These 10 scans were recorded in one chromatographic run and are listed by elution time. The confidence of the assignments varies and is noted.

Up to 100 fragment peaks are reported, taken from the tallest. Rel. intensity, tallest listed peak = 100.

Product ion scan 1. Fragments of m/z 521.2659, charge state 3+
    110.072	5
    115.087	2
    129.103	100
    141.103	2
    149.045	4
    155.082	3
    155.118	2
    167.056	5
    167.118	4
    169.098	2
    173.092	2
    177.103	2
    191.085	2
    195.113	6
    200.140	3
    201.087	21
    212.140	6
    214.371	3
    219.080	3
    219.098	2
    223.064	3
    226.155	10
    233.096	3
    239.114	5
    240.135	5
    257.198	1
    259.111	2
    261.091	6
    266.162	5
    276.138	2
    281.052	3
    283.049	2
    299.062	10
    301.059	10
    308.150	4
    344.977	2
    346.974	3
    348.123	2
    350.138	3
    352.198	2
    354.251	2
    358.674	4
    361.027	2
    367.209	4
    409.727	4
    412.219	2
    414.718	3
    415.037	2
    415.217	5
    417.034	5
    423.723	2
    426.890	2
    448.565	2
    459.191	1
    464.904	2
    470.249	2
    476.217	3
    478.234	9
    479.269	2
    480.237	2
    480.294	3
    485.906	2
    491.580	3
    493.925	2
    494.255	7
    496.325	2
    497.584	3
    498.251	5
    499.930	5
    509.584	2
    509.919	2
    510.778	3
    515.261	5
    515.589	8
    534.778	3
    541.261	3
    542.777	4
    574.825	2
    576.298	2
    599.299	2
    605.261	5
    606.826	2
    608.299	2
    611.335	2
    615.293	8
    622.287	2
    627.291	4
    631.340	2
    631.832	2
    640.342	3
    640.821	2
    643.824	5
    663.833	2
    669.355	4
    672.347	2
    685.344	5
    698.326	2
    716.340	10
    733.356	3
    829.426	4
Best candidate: KM(ox)AEEKLTHKMEA
Estimated confidence: 0.99
Runners-up: nothing close
Fragment ions:
* 201.087 = y2-H2O
* 716.340 = y6
* 478.234 = y4
* 515.589 = precursor-NH3+++
* 615.293 = y5
* 212.140 = b2-CH4SO
* 499.930 = precursor-CH4SO+++
* 415.217 = y7++
* 498.251 = internal-THKM
* 515.261 = precursor-H2O+++
* 605.261 = b5
* 110.072 = imm. H
* 643.824 = y11++
* 829.426 = y7
* 542.777 = b9++
* 669.355 = b6-CH4SO
* 308.150 = y5++
* 358.674 = y6++
* 367.209 = internal-THK
* 476.217 = b4
* 534.778 = y9-H2O++
* 733.356 = b6
* 414.718 = b7-H2O++
* 480.294 = internal-KLTH
* 541.261 = b5-CH4SO
* 350.138 = y3
* 423.723 = b7++
* 219.098 = y2
* 672.347 = b11++
* 276.138 = b2
* 348.123 = internal-M(ox)AE
* 599.299 = y10-H2O++
* 606.826 = b10++
* 259.111 = b2-NH3
* 412.219 = b4-CH4SO
* 352.198 = internal-LTH
* 663.833 = b11-NH3++
* 698.326 = y6-H2O
* 459.191 = b4-NH3

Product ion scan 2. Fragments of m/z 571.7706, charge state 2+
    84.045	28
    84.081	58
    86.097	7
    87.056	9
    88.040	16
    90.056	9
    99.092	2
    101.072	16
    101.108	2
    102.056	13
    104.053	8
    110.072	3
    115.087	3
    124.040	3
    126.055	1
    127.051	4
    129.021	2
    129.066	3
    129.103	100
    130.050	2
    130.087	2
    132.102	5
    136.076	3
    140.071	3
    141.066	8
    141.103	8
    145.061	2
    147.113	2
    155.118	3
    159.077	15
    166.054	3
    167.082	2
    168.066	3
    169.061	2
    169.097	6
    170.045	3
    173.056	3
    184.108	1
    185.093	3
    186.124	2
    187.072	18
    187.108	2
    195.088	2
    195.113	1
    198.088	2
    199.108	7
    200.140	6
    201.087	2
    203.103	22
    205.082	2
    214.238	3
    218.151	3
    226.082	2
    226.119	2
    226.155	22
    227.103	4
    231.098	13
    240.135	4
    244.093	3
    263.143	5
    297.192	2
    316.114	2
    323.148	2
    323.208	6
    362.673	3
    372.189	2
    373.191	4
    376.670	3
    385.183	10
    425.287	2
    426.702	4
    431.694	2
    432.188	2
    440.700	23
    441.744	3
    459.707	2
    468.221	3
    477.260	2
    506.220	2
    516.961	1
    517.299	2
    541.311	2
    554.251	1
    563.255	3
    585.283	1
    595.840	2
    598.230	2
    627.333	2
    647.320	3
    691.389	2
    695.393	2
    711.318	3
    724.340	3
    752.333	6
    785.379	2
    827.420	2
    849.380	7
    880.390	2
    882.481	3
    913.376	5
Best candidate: GEENKGHQML
Estimated confidence: 0.99
Runners-up: nothing close
Fragment ions:
* 84.081 = imm. K-NH3
* 84.045 = imm. E-H2O
* 440.700 = b8++
* 187.072 = b2
* 101.072 = imm. Q
* 159.077 = a2
* 102.056 = imm. E
* 87.056 = imm. N
* 104.053 = imm. M
* 86.097 = imm. L/I
* 752.333 = b7
* 132.102 = y1
* 263.143 = y2
* 373.191 = y3-H2O
* 563.255 = precursor-NH3++
* 376.670 = b7++
* 110.072 = imm. H
* 724.340 = a7
* 169.061 = b2-H2O
* 432.188 = b8-NH3++
* 827.420 = y7
* 880.390 = b8
* 316.114 = b3
* 506.220 = b9++
* 431.694 = b8-H2O++
* 101.108 = imm. K
* 585.283 = y5

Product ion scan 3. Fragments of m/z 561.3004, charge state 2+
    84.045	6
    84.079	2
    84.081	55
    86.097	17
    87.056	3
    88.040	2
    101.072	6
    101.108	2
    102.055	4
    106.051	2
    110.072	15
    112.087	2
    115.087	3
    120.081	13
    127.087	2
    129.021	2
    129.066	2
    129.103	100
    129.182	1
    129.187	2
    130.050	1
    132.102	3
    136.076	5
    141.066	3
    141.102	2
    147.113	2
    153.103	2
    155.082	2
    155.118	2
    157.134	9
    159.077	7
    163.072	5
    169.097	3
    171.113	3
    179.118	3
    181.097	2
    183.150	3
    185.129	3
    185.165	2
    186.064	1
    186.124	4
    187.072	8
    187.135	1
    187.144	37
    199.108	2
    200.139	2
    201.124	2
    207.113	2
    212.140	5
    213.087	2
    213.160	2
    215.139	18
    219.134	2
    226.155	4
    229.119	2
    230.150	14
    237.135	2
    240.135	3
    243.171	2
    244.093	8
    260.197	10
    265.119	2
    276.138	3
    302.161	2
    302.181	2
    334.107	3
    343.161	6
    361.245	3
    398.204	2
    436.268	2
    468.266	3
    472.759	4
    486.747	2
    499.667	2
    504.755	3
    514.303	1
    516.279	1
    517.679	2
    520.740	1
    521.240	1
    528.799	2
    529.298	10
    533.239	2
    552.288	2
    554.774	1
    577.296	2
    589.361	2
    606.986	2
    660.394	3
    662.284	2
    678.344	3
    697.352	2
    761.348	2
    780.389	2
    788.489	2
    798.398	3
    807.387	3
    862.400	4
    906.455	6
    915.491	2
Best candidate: GEM(ox)KAEVTKL
Estimated confidence: 0.90
Runners-up: nothing close
Fragment ions:
* 84.081 = imm. K-NH3
* 86.097 = imm. L/I
* 260.197 = y2
* 529.298 = precursor-CH4SO++
* 187.072 = b2
* 159.077 = a2
* 84.045 = imm. E-H2O
* 862.400 = b8
* 102.055 = imm. E
* 132.102 = y1
* 798.398 = b8-CH4SO
* 334.107 = b3
* 361.245 = y3
* 468.266 = y8++
* 660.394 = y6
* 761.348 = b7
* 101.108 = imm. K
* 788.489 = y7
* 662.284 = b6
* 552.288 = precursor-H2O++
* 436.268 = y8-CH4SO++
* 243.171 = y2-NH3
* 697.352 = b7-CH4SO
* 533.239 = b5
* 589.361 = y5
* 486.747 = b9-H2O++
* 398.204 = b4-CH4SO

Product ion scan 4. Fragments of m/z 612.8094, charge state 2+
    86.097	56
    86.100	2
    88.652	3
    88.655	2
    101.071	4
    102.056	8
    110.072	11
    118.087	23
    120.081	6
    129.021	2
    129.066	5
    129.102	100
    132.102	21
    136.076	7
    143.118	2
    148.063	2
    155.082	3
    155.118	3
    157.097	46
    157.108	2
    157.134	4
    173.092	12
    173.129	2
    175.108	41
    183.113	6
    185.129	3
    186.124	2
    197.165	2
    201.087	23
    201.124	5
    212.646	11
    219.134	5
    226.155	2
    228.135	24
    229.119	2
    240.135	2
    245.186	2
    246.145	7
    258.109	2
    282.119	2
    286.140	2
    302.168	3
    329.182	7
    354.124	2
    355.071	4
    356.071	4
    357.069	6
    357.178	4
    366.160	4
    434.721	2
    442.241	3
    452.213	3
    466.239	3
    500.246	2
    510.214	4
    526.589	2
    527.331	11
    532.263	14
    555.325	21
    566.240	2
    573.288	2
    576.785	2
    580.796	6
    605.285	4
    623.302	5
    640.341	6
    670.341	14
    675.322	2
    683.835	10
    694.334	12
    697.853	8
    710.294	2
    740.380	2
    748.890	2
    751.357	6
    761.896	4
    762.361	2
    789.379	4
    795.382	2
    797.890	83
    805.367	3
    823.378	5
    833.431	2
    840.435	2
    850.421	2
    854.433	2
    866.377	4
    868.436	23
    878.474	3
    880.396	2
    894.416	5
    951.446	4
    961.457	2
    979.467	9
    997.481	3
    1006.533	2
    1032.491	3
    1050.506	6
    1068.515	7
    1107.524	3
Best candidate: GVAEPMHGSLAGV
Estimated confidence: 0.99
Runners-up: nothing close
Fragment ions:
* 129.102 = a2
* 86.097 = imm. L/I
* 157.097 = b2
* 175.108 = y2
* 228.135 = b3
* 118.087 = y1
* 201.087 = internal-AE
* 868.436 = y9
* 173.092 = internal-AE-CO
* 110.072 = imm. H
* 979.467 = b10
* 102.056 = imm. E
* 329.182 = a4
* 246.145 = y3
* 1068.515 = y11
* 640.341 = y7
* 183.113 = internal-SL-H2O
* 1050.506 = b11
* 129.066 = internal-AG
* 623.302 = internal-PMHGSL
* 201.124 = internal-SL
* 866.377 = b9
* 357.178 = b4
* 366.160 = internal-PMH
* 510.214 = internal-PMHGS
* 157.134 = internal-LA-CO
* 101.071 = internal-AG-CO
* 185.129 = internal-LA
* 997.481 = y10
* 1032.491 = b11-H2O
* 1107.524 = b12
* 850.421 = y9-H2O
* 961.457 = b10-H2O
* 173.129 = internal-SL-CO
* 434.721 = y9++
* 282.119 = internal-HGS
Likely also present: REVGIPPEQSL (2+, m/z 612.83): y1 132.102, y2 219.134, b4 442.241, b5 555.325, y5 573.288, y6 670.341, b8 878.474, b9 1006.533

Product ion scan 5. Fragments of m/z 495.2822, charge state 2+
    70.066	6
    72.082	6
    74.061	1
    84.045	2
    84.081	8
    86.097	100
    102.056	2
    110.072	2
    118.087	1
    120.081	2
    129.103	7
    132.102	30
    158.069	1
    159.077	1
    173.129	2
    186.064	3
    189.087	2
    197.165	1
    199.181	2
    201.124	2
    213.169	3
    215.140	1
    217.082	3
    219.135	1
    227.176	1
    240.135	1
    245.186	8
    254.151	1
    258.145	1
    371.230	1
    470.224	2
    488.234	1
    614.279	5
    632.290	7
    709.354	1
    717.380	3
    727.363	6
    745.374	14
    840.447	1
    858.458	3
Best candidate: KESEGTLLL
Estimated confidence: 0.70
Runners-up: KEESSALLL 0.25
The evidence is split between these peptides.
Fragment ions for the leading candidate:
* 86.097 = imm. L/I
* 132.102 = y1
* 745.374 = b7
* 84.081 = imm. K-NH3
* 245.186 = y2
* 632.290 = b6
* 727.363 = b7-H2O
* 614.279 = b6-H2O
* 858.458 = b8
* 217.082 = internal-ES
* 717.380 = a7
* 102.056 = imm. E
* 84.045 = imm. E-H2O
* 189.087 = internal-ES-CO
* 74.061 = imm. T
* 227.176 = y2-H2O
* 159.077 = internal-GT
* 840.447 = b8-H2O
* 215.140 = internal-TL
* 240.135 = b2-H2O
* 258.145 = b2

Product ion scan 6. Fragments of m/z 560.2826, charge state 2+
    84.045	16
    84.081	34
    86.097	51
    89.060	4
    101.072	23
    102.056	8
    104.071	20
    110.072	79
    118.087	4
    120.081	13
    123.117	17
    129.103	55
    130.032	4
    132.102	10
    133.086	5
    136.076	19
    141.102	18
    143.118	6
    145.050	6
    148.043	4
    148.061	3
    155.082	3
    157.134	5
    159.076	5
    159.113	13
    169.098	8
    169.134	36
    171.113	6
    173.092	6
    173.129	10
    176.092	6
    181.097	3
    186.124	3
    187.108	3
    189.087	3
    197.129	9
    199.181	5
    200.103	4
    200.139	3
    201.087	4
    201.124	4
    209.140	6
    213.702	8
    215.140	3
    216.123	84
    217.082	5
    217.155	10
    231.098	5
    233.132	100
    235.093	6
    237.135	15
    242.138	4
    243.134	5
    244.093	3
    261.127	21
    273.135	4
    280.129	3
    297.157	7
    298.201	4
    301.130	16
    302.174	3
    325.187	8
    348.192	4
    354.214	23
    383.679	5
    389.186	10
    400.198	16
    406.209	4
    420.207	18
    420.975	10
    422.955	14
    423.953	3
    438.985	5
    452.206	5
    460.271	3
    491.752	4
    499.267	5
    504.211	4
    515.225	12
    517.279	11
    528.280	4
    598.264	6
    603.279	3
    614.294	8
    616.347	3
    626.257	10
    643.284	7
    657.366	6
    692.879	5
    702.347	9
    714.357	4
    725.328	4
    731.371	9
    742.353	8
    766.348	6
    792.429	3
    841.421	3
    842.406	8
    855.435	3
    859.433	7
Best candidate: M(ox)LQDVYHVV
Estimated confidence: 0.99
Runners-up: nothing close
Fragment ions:
* 233.132 = a2
* 110.072 = imm. H
* 86.097 = imm. L/I
* 354.214 = y3
* 101.072 = imm. Q
* 261.127 = b2
* 136.076 = imm. Y
* 84.045 = imm. Q-NH3
* 400.198 = internal-VYH
* 515.225 = internal-DVYH
* 517.279 = y4
* 217.155 = y2
* 389.186 = b3
* 731.371 = y6
* 702.347 = b6-CH4SO
* 197.129 = b2-CH4SO
* 325.187 = b3-CH4SO
* 842.406 = y7-NH3
* 859.433 = y7
* 766.348 = b6
* 452.206 = b7++
* 499.267 = y4-H2O
* 118.087 = y1
* 528.280 = precursor-CH4SO++
* 504.211 = b4
* 603.279 = b5
* 841.421 = y7-H2O
* 616.347 = y5

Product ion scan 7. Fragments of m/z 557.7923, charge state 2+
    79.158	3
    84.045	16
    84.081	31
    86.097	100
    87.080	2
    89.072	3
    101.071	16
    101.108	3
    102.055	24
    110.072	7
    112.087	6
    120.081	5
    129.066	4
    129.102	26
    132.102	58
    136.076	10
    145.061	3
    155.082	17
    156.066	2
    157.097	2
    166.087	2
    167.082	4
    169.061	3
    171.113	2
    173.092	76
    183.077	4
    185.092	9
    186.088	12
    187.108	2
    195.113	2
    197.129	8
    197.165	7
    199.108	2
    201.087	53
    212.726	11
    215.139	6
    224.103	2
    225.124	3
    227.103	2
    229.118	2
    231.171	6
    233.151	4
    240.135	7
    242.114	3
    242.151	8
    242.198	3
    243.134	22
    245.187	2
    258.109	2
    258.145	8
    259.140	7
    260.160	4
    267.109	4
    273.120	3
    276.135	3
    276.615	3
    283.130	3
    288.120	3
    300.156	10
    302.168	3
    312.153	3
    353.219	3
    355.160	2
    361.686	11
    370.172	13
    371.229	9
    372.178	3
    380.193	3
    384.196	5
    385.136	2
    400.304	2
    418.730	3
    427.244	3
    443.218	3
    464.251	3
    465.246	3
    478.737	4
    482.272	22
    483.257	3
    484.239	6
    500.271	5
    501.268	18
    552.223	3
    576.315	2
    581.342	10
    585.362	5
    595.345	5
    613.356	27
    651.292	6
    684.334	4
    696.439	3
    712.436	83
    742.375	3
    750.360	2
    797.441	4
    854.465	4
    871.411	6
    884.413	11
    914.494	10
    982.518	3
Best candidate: AESDPRLDVL
Estimated confidence: 0.85
Runners-up: something else 0.15
Fragment ions:
* 86.097 = imm. L/I
* 712.436 = y6
* 173.092 = a2
* 132.102 = y1
* 201.087 = b2
* 102.055 = imm. E
* 482.272 = internal-DPRL
* 84.045 = imm. E-H2O
* 884.413 = b8
* 581.342 = internal-PRLDV
* 914.494 = y8
* 112.087 = imm. R-NH3
* 231.171 = y2
* 183.077 = b2-H2O
* 288.120 = b3
* 385.136 = b4-H2O
* 229.118 = internal-LD
Likely also present: KEIELPSGQL (2+, m/z 557.31): b2 258.145, y2 260.160, b3 371.229, b4 500.271, y5 501.268, b5 613.356, b7 797.441, b8 854.465, b9 982.518

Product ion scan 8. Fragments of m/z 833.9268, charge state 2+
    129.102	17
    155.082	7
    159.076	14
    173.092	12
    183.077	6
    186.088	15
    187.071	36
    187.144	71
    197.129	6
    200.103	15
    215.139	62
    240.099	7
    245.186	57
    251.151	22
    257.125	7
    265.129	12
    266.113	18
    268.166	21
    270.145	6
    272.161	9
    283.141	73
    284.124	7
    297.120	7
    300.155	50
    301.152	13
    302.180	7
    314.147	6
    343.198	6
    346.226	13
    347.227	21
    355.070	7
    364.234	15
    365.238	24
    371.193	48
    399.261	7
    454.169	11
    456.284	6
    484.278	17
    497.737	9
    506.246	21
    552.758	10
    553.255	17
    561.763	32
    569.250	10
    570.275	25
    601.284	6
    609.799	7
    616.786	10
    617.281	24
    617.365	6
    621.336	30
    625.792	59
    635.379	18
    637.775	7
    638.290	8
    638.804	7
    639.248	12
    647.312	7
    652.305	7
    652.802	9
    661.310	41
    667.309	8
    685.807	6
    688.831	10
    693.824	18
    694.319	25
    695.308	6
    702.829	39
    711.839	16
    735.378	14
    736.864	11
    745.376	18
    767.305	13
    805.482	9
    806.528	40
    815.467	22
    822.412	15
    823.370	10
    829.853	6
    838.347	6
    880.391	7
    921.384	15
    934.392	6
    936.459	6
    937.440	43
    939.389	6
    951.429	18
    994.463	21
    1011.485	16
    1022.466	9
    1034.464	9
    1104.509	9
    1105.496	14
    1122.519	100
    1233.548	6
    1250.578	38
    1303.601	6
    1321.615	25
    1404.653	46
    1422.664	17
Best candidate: GEIAIHNSDGQQATIL
Estimated confidence: 0.99
Runners-up: nothing close
Fragment ions:
* 1122.519 = b11
* 283.141 = internal-QAT-H2O
* 187.144 = internal-TI-CO
* 215.139 = internal-TI
* 625.792 = b12++
* 245.186 = y2
* 300.155 = b3
* 371.193 = b4
* 1404.653 = b14-H2O
* 937.440 = b9
* 661.310 = b13++
* 702.829 = b14-H2O++
* 1250.578 = b12
* 187.071 = b2
* 561.763 = b11++
* 621.336 = b6
* 1321.615 = b13
* 617.281 = b12-NH3++
* 251.151 = internal-IH
* 994.463 = b10
* 484.278 = b5
* 553.255 = b11-NH3++
* 1422.664 = b14
* 711.839 = b14++
* 200.103 = internal-QA
* 822.412 = b8
* 186.088 = internal-GQ
* 1105.496 = b11-NH3
* 159.076 = a2
* 735.378 = b7
* 301.152 = internal-QAT
* 173.092 = internal-AT
* 454.169 = internal-HNSD
* 552.758 = b11-H2O++
* 616.786 = b12-H2O++
* 652.802 = b13-NH3++
* 1104.509 = b11-H2O
* 497.737 = b10++
* 272.161 = a3
* 399.261 = y4-H2O
* 257.125 = internal-QQ
* 652.305 = b13-H2O++
* 155.082 = internal-AT-H2O
* 314.147 = internal-GQQ
* 1303.601 = b13-H2O
* 343.198 = a4
* 1233.548 = b12-NH3
* 456.284 = a5
* 197.129 = internal-TI-H2O

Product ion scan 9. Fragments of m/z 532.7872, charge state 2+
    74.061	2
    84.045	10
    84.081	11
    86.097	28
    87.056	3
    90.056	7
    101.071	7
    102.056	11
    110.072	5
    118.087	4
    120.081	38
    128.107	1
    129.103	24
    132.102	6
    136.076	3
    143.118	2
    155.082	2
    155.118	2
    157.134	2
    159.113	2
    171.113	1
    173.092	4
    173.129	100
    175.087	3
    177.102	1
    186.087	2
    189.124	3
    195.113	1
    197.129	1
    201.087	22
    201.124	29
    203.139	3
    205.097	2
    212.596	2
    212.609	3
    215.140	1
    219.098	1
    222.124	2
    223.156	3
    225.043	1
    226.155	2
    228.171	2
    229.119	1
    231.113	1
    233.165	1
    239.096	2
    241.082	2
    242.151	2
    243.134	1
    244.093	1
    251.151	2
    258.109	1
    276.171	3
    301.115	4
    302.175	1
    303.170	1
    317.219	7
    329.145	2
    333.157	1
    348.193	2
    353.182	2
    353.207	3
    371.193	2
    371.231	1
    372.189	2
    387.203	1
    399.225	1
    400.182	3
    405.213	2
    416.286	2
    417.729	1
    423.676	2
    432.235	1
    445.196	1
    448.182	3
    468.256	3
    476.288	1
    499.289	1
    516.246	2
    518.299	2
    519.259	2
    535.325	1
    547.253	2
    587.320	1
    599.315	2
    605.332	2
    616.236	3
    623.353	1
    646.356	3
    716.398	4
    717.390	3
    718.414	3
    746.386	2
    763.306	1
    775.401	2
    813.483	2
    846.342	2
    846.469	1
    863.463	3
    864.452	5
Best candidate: SLFKELQEA
Estimated confidence: 0.99
Runners-up: nothing close
Fragment ions:
* 173.129 = a2
* 120.081 = imm. F
* 201.124 = b2
* 86.097 = imm. L/I
* 201.087 = y2-H2O
* 84.081 = imm. K-NH3
* 102.056 = imm. E
* 84.045 = imm. E-H2O
* 90.056 = y1
* 101.071 = imm. Q
* 864.452 = y7
* 276.171 = internal-FK
* 718.414 = b6
* 717.390 = y6
* 405.213 = internal-FKE
* 518.299 = internal-LFKE
* 242.151 = internal-LQ
* 348.193 = b3
* 329.145 = y3-H2O
* 605.332 = b5
* 353.182 = internal-ELQ-H2O
* 371.193 = internal-ELQ
* 219.098 = y2
* 303.170 = b5++
* 387.203 = internal-FKE-H2O
* 499.289 = internal-KELQ
* 215.140 = internal-EL-CO
* 846.469 = b7
* 587.320 = b5-H2O
* 243.134 = internal-EL
* 371.231 = internal-KEL
* 476.288 = b4
* 258.109 = internal-QE

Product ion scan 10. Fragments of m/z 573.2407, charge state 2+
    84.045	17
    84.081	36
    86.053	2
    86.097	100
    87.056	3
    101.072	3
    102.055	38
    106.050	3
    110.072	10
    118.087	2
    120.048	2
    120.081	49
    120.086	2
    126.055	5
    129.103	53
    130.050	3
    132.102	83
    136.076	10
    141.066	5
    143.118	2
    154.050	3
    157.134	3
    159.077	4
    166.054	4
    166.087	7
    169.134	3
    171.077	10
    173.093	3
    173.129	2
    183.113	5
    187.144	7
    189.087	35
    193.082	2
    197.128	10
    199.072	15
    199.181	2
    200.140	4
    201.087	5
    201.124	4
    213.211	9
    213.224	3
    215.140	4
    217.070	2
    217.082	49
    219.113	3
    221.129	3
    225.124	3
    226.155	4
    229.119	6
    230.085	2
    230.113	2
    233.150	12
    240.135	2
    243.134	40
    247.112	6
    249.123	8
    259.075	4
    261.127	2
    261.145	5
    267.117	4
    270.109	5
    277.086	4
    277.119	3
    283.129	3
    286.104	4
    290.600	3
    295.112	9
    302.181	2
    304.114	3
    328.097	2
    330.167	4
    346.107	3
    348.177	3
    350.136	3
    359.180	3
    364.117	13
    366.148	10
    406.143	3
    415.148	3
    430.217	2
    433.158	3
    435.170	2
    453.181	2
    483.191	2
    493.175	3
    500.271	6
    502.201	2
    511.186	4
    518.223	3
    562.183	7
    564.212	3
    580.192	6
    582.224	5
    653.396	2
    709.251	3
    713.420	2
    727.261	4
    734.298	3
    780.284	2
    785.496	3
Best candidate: SESEM(ox)FASEL
Estimated confidence: 0.99
Runners-up: nothing close
Fragment ions:
* 86.097 = imm. L/I
* 132.102 = y1
* 217.082 = b2
* 120.081 = imm. F
* 243.134 = y2-H2O
* 102.055 = imm. E
* 189.087 = a2
* 84.045 = imm. E-H2O
* 199.072 = b2-H2O
* 364.117 = internal-SEM(ox)
* 366.148 = internal-M(ox)FA
* 295.112 = internal-M(ox)F
* 562.183 = b5-H2O
* 580.192 = b5
* 141.066 = internal-AS-H2O
* 261.145 = y2
* 286.104 = b3-H2O
* 727.261 = b6
* 159.077 = internal-AS
* 330.167 = y3-H2O
* 259.075 = internal-EM(ox)-H2O
* 267.117 = internal-M(ox)F-CO
* 277.086 = internal-EM(ox)
* 511.186 = internal-SEM(ox)F
* 304.114 = b3
* 348.177 = y3
* 709.251 = b6-H2O
* 433.158 = b4
* 346.107 = internal-SEM(ox)-H2O
* 415.148 = b4-H2O
* 734.298 = b7-CH4SO
* 219.113 = internal-FA
* 453.181 = internal-M(ox)FAS
* 780.284 = b7-H2O

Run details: The biological source of the sample is Homo sapiens. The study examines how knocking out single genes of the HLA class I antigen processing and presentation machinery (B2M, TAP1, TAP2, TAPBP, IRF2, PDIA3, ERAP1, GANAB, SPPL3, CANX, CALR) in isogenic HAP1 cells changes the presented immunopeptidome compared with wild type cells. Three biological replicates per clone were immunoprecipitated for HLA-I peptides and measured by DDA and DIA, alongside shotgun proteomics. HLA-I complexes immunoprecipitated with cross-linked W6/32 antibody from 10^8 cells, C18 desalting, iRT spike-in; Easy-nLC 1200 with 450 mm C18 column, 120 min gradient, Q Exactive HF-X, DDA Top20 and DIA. Conditions of this sample: strain: HAP1; material: cultured cells; extract: HLA class I immunopeptides (W6/32 immunoprecipitation). The peptides were analyzed without enzymatic digestion. Note that fragmentation was by HCD.